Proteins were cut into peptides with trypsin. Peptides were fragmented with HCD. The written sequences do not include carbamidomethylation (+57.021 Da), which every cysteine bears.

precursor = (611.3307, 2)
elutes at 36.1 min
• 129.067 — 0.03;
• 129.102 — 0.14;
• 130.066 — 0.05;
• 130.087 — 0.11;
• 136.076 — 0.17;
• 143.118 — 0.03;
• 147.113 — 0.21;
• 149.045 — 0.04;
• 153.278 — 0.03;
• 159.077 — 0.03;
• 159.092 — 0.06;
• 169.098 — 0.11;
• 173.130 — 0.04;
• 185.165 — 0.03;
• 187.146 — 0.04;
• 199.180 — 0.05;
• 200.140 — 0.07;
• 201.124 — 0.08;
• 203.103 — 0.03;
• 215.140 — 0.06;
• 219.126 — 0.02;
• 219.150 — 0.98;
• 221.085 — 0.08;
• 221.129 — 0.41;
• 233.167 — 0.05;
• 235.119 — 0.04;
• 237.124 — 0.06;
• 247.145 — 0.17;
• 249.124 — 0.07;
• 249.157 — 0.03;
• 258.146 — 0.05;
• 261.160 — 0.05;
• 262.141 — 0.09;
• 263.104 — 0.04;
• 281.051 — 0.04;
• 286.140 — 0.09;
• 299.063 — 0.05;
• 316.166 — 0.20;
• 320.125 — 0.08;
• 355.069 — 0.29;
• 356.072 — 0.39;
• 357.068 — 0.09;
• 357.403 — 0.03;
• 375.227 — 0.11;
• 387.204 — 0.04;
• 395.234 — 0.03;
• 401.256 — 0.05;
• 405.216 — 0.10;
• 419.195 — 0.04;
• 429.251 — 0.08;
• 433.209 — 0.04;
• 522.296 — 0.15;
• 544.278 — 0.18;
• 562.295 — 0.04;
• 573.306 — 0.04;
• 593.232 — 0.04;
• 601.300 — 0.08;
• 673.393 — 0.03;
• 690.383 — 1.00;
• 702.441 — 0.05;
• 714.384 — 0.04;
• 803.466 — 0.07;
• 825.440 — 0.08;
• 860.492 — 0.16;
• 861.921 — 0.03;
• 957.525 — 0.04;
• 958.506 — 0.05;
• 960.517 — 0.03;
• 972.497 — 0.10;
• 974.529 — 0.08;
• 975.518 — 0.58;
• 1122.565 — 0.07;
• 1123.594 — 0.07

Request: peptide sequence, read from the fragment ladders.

The 2+ precursor ion, m/z 611.3307, has neutral mass 1220.647 Da.

Here is the y series, read from the C-terminus and starting from water plus a proton (19.018):
y1 147.113: +128.095 = K
y2 262.141: +115.028 = D
y3 375.227: +113.086 = L/I
y4 522.296: +147.069 = F
y6 690.383: +168.087 = tentatively A + P, order unknown
y7 803.466: +113.083 = L/I
y8 860.492: +57.026 = G
y9 975.518: +115.026 = tentatively D
Subtract the last y ion from the whole peptide (MH+): 246.14 = tentatively F + V, order unknown

The b series is read from the N-terminus and starts from a proton (1.007):
b2 247.145: +246.138 = tentatively F + V, order unknown
b4 419.195: +172.050 = tentatively D + G, order unknown
b ion 960.517: +541.322 = a stretch that the mass alone does not identify
Last b ion to MH+ minus water: 243.13 = tentatively D + K, or R + S, order unknown

Putting the steps together: [246.138][115.026]GL[168.087]FLDK. This is not a full sequence. L stands for leucine or isoleucine, which have the same mass.

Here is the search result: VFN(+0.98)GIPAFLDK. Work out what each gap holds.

The gap of 246.138 is VF, calculated 246.137.
The gap of 115.026 is N(+0.98), calculated 115.027.
The gap of 168.087 is PA, calculated 168.090.
The peptide's calculated mass is 1220.644 Da.

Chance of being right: 99%
Marked peaks:
129.102: y(1)-H2O
130.087: y(1)-NH3
147.113: y(1)
169.098: internal-PA
219.150: a(2)
233.167: internal-FL-CO
247.145: b(2)
261.160: internal-FL
262.141: y(2)
263.104: internal-FN(+0.98)
286.140: internal-N(+0.98)GI
316.166: internal-PAF
320.125: internal-FN(+0.98)G
375.227: y(3)
419.195: b(4)
429.251: internal-IPAF
433.209: internal-FN(+0.98)GI
522.296: y(4)
544.278: internal-PAFLD
690.383: y(6)
803.466: y(7)
860.492: y(8)
958.506: y(9)-NH3
960.517: b(9)
975.518: y(9)